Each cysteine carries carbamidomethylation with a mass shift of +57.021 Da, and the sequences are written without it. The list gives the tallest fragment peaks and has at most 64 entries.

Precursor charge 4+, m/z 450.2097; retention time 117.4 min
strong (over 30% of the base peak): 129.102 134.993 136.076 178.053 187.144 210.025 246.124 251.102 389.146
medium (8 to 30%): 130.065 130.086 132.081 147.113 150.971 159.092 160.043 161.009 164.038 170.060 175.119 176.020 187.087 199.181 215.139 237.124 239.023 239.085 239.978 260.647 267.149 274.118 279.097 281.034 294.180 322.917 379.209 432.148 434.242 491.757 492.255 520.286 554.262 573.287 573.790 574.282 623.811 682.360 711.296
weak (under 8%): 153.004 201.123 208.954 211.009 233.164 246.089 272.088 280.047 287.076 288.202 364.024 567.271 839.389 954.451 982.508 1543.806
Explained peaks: y1 (147.11), y2 (294.18), y4 (554.26), y5 (682.36), y7²⁺ (434.24), y8 (982.51), y8²⁺ (491.76), y9²⁺ (573.29), y10²⁺ (623.81), b2 (274.12), b3 (389.15), y1-H2O (129.10), y1-NH3 (130.09), a2 (246.12), immonium Y (136.08), immonium W (159.09), y9²⁺+i (573.79)
Possible peptides:
1. SWDYTYDGKKEMFK (99%)
Molecular formula: C83H116N18O25S; Monoisotopic mass: 1796.8080 Da; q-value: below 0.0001; Source protein: AT4G23670 protein (At4g23670, Q9SUR0); Residues: 57-70; Species: Arabidopsis thaliana; Precursor neutral mass: 1796.810 Da; Stretches of unproven order: S1-W2, G8-K9, E11-M12

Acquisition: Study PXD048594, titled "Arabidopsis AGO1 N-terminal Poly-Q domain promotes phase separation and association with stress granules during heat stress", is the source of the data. Biological source: Arabidopsis thaliana. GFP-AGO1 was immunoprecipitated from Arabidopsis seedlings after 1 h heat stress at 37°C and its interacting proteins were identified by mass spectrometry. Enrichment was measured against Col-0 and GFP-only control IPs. Proteolysis was carried out with trypsin. Instrument = Q Exactive Plus.